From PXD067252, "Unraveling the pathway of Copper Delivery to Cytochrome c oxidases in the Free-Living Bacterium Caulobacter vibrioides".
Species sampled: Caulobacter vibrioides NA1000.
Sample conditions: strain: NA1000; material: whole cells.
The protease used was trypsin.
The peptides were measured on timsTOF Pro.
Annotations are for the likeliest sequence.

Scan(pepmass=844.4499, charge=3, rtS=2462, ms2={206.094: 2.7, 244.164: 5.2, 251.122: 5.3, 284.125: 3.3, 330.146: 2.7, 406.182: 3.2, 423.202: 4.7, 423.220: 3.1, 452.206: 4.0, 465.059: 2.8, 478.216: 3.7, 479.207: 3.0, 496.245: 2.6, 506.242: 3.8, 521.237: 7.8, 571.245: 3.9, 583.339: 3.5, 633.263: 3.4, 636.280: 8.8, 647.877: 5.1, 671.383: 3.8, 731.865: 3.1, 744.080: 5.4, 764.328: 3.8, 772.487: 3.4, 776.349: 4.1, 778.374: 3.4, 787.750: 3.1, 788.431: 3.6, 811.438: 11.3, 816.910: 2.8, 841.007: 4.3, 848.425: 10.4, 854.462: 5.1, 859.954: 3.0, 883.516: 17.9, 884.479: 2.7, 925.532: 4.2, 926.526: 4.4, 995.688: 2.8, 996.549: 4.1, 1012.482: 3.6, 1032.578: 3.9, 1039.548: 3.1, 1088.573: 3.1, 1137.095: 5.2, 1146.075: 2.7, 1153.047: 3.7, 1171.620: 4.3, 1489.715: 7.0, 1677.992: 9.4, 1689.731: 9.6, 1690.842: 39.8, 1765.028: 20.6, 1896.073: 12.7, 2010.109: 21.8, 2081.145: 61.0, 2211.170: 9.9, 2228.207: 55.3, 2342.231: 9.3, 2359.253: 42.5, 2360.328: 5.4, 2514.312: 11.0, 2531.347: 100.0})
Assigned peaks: 244.164 (y2 +PK) | 583.339 (y10++) | 1677.992 (y15) | 1765.028 (y16 +S) | 1896.073 (y17 +M) | 2010.109 (y18 +N) | 2081.145 (y19 +A) | 2228.207 (y20 +F) | 2359.253 (y21 +M) | 636.280 (b6) | 816.910 (b15++) | 996.549 (y18-H2O++) | 1032.578 (y19-NH3++) | 2211.170 (y20-NH3) | 2342.231 (y21-NH3) | 1171.620 (y21-NH3++) | 2531.347 (precursor)
Candidates, best first:
- TAMFANMSASLIKHEQIVTTLPK (0.90)
Chemical formula: C112H187N29O33S2
Theoretical neutral mass: 2530.3288 Da
Mass error: -0.3 ppm
Cleavages seen: 10 of 22
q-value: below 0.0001
Source protein: Large ribosomal subunit protein bL17 (rplQ, B8H4G0)
Taxon: Caulobacter vibrioides
Observed mass: 2530.328 Da
Residues whose order the peaks leave open: T1-A2, A9-K13, H14-E15, Q16-L21, P22-K23